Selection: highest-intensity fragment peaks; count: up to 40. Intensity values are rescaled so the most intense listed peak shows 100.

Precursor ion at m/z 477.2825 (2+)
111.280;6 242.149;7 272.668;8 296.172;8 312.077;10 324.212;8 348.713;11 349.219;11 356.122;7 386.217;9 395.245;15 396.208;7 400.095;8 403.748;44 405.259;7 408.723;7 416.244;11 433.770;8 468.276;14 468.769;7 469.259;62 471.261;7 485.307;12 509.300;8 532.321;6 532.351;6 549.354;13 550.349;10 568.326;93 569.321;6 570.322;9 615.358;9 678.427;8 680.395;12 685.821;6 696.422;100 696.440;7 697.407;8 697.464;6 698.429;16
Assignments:
696.422 → y5
568.326 → y4
469.259 → y3
468.276 → prec-H2O^2
485.307 → b5
348.713 → y5^2
615.358 → b6-NH3
433.770 → y7^2
405.259 → y6^2
468.769 → prec-NH3^2
Sequence: SGIKVFRF - confident, 99%
Modified residues: none
Molecular formula: C46H72N12O10
Precursor neutral mass: 952.550 Da

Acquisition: The origin of the sample is Mus musculus. Recorded for this sample: material: plasma; extract: endogenous peptide extract. Proteolytic digestion was not part of the sample preparation. Tandem mass spectra were obtained on timsTOF HT.